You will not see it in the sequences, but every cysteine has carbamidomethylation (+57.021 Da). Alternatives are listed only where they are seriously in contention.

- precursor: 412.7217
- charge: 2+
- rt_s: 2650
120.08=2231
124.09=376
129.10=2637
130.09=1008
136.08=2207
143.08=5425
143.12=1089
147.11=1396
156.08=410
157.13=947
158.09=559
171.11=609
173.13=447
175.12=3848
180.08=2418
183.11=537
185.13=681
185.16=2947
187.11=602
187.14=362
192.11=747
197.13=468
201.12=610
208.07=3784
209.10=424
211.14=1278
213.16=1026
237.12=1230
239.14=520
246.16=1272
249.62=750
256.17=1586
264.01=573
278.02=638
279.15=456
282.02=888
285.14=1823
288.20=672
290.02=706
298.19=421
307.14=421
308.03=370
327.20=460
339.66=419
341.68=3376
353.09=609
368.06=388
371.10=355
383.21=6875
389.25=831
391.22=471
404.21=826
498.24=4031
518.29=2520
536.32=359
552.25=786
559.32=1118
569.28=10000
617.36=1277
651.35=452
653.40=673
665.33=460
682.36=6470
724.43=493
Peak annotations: b1 (143.08), LA-CO internal (157.13), y1-NH3 (158.09), y1 (175.12), LA internal (185.13), HA internal (209.10), y2 (246.16), y4^2 (249.62), b2 (256.17), y5^2 (285.14), b3 (327.20), y6^2 (341.68), y3 (383.21), precursor-NH3^2 (404.21), y4 (498.24), y5-NH3 (552.25), y5 (569.28), y6-NH3 (665.33), y6 (682.36)
Peptide call: (+43.01)-VLADHAR
Est. probability: 85%
Not ruled out: none found
Elemental formula: C34H57N13O11
Theoretical neutral mass: 823.4301 Da
Intensity explained: 53%
Backbone bonds with an ion: 6 of 6
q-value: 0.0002
Protein match: Alanine--tRNA ligase, cytoplasmic (AARS1, P49588)
Taxon: Homo sapiens
Measured neutral mass: 823.429 Da

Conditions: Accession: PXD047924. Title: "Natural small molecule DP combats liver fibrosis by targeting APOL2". The sample analysed here came from Homo sapiens. Sample details: strain: LX-2; material: hepatic stellate cells (live-cell labeling); comparison: 20 µM DP-PT probe versus 20 µM DP-PT probe plus 100 µM DP. Proteins were cut into peptides with trypsin. Precursors were fragmented using HCD; instrument: Q Exactive.